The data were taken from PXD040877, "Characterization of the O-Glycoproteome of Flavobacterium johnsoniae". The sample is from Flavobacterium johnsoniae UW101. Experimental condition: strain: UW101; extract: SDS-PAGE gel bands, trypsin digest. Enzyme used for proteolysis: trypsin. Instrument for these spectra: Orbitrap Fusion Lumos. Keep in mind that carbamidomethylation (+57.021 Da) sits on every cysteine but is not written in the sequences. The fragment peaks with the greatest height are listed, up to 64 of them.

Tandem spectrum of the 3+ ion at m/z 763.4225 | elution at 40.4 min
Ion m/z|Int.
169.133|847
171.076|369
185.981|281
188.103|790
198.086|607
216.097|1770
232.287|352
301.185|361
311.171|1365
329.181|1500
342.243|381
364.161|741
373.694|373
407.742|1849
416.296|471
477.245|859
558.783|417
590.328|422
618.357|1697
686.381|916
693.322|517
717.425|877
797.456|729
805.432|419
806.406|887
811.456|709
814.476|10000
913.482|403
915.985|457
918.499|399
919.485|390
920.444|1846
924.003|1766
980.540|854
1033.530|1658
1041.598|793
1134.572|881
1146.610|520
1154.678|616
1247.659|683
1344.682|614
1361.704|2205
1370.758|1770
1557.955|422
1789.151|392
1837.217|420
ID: NTILPEHITDLNIPVSDRIK
Est. probability: 99%
PTMs: none | Calculated mass: 2287.2536 Da | Precursor mass error: -3.5 ppm | Bonds covered: 11 of 19 | From protein: Hypothetical lipoprotein (Fjoh_4967, A5FA05) | Position in protein: 274-293 | Protein's organism: Flavobacterium johnsoniae | Stretches of unproven order: N1-T2, P5-I8, T9-D10, S16-D17, R18-K20
Peak identities: 188.103 (a2), 198.086 (b2-H2O), 216.097 (b2), 301.185 (a3), 311.171 (b3-H2O), 329.181 (b3), 364.161 (internal-PEH), 407.742 (y7^2), 416.296 (y3), 477.245 (internal-LPEH), 558.783 (b10-H2O^2), 618.357 (y5), 693.322 (internal-PEHITD), 717.425 (y6), 797.456 (y7-NH3), 814.476 (y7), 918.499 (b8), 924.003 (y16^2), 980.540 (y17^2), 1041.598 (y9), 1134.572 (b10), 1154.678 (y10), 1247.659 (b11), 1344.682 (b12-NH3), 1361.704 (b12), 1370.758 (y12)